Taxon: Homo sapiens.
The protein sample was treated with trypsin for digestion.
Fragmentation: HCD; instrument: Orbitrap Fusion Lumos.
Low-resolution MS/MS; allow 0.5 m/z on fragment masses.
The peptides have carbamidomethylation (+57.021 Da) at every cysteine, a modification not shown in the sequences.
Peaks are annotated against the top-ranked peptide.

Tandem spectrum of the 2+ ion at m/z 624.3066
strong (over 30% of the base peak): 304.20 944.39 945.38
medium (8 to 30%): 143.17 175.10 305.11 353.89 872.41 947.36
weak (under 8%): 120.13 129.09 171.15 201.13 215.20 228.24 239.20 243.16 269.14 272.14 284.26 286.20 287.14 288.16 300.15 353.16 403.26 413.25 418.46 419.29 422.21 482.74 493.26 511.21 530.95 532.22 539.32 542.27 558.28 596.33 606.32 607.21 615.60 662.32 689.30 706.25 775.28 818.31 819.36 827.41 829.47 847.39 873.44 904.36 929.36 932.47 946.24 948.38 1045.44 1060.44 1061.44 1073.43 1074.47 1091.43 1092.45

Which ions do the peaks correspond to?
{"y1 +R": 175.10, "y2 +E": 304.20, "y5^2 +MRD": 353.89, "y8^2 +LEE": 539.32, "b2 +GL": 171.15, "b3 +L": 284.26, "b4 +E": 413.25, "b5 +E": 542.27, "b7 +MR": 829.47, "b8 +D": 944.39, "b9 +E": 1073.43, "y2-H2O": 286.20, "y4-NH3": 558.28, "y5-NH3": 689.30, "y6-NH3": 818.31, "y7-NH3": 947.36, "y8-NH3": 1060.44, "a2": 143.17, "y6-NH3+i": 819.36, "b8+i": 945.38, "y7-NH3+i": 948.38, "y8-NH3+i": 1061.44, "b9+i": 1074.47}

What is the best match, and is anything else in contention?
GLLEEMRDER, probability 99%

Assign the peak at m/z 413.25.
m/z 413.25 = b4; the first 4 residues (GLLE), charge 1+.

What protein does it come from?
Myosin-6 (MYH6, P13533), residues 773 to 782; it is shared, with other genes numbering 1.